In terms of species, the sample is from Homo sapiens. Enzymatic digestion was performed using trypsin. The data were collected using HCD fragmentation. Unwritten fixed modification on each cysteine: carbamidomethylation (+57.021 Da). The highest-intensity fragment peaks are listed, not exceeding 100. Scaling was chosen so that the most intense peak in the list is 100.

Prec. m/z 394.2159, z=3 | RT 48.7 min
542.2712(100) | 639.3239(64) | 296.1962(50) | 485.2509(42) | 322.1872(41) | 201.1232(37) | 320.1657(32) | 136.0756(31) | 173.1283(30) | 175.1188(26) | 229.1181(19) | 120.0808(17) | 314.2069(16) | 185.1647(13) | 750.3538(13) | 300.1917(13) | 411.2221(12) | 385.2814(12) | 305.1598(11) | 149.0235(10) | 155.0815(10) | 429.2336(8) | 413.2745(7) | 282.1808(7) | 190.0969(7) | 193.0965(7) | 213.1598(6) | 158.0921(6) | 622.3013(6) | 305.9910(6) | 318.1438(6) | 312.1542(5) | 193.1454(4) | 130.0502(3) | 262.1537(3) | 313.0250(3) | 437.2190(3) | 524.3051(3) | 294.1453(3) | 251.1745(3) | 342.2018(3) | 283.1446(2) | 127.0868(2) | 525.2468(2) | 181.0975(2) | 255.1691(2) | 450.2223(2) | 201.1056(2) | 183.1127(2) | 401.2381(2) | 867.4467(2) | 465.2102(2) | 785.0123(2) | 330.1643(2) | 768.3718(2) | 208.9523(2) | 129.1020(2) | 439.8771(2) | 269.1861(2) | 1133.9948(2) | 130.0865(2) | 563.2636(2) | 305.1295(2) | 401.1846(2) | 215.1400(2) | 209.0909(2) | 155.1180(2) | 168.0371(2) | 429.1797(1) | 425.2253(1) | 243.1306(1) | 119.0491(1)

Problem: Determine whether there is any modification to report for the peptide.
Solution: None to report.

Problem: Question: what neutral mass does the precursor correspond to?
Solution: Taking the proton mass 1.00728 off the m/z and then multiplying by 3 gives 1179.626 Da.

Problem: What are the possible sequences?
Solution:
* ISIVEPGYFR - 99%

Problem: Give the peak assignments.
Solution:
ion	m/z
y1	175.12
y2	322.19
y3	485.25
y3^2	243.13
y4	542.27
y5	639.32
y5^2	320.17
y6	768.37
b2	201.12
b3	314.21
b4	413.27
y1-17	158.09
y2-17	305.16
y4-17	525.25
y5-17	622.30
y6-18	750.35
b2-18	183.11
b3-18	296.20
b5-18	524.31
a2	173.13
a4	385.28
int PG-28	127.09
int PG	155.08
int IV-28	185.16
int IV	213.16
int VE	229.12
int SIV-18	282.18
int SIV	300.19
int PGY	318.14
int IVE	342.20
int SIVE	429.23
int PGYF	465.21
imm. F	120.08
imm. Y	136.08

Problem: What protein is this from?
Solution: 17-beta-hydroxysteroid dehydrogenase type 6 (HSD17B6, O14756), residues 201 to 210.

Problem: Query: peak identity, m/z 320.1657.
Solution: The peak at m/z 320.1657 is y5^2: the last 5 residues (PGYFR), charge 2+.